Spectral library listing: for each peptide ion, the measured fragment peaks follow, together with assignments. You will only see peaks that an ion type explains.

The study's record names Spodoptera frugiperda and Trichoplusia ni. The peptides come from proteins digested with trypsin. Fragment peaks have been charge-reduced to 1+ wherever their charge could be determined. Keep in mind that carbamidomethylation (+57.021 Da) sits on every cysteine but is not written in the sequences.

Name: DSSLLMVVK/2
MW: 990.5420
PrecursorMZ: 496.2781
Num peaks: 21
129.102 35 y1-H2O
130.086 25 y1-NH3
147.113 56 y1
175.072 100 a2
185.056 29 b2-H2O
203.066 30 b2
228.170 7 y2-H2O
246.181 48 y2
272.088 44 b3-H2O
296.197 8 internal-SLL-H2O
314.208 34 internal-SLL
344.201 27 internal-LMV
345.249 29 y3
358.216 12 internal-LLM
385.169 7 b4-H2O
445.248 16 internal-SLLM
457.285 7 internal-LLMV
476.290 41 y4
589.374 60 y5
702.458 24 y6
789.492 24 y7
How sure: very strong

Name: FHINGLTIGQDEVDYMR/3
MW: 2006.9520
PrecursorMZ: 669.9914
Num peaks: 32
110.072 46 Imm-H
120.081 43 Imm-F
136.076 36 Imm-Y
158.092 11 y1-NH3
171.113 13 internal-GL
175.119 69 y1
186.087 26 internal-GQ
187.144 27 internal-LT-CO
201.123 16 internal-EV-CO
215.139 17 internal-LT
229.117 12 internal-EV
245.077 17 internal-DE
285.134 71 b2
289.133 12 y2-NH3
301.115 17 internal-GQD
306.159 18 y2
398.218 44 b3
469.222 100 y3
584.247 73 y4
654.373 24 a6
682.367 25 b6
683.313 61 y5
765.403 89 b7-H2O
783.415 62 b7
794.344 16 y6-H2O
812.358 57 y6
878.488 12 b8-H2O
927.385 81 y7
1037.433 13 y8-H2O
1055.443 17 y8
1095.438 16 y9-NH3
1112.466 78 y9
How sure: very strong